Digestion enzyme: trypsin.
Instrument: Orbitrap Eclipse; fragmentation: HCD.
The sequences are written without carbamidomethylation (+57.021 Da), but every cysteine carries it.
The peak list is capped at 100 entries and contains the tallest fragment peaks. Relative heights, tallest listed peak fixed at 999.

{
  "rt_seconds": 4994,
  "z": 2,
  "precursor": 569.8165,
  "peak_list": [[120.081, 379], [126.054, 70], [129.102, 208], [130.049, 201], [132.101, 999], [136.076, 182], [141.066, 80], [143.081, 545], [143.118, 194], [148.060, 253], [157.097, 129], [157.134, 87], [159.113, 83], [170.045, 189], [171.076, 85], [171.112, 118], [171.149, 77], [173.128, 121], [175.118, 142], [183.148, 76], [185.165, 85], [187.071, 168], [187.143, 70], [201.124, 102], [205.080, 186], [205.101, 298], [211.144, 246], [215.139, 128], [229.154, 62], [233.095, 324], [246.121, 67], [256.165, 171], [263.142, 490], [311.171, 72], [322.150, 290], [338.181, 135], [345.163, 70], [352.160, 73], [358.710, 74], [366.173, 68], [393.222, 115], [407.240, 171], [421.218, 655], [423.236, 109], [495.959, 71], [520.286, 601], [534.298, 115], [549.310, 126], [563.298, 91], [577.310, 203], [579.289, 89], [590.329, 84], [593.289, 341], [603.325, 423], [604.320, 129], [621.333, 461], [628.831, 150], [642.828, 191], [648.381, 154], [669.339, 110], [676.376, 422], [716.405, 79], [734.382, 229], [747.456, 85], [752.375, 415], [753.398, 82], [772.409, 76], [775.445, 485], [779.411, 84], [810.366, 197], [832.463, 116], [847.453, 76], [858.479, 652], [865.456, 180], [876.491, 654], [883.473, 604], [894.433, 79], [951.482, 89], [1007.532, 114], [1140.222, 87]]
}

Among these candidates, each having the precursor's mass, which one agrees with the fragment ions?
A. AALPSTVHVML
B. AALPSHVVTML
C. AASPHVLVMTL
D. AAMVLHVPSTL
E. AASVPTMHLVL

Answer: B
Number of matched b and y ions: 8 for A, 11 for B, 7 for C, 4 for D and 4 for E.

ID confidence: 0.99
What each peak is: y1 +L (132.101), y2 +M (263.142), y8 (883.473), y10++ +AL (534.298), b2 +AA (143.081), b3 +L (256.165), b6 +PSH (577.310), b7 +V (676.376), b8 +V (775.445), b9 +T (876.491), b10 +M (1007.532), y8-H2O (865.456), b9-H2O (858.479), a6 (549.310), a7 (648.381), int PSH (322.150), int PSHV (421.218), int SHVV (423.236), int PSHVV (520.286), int PSHVVT (621.333)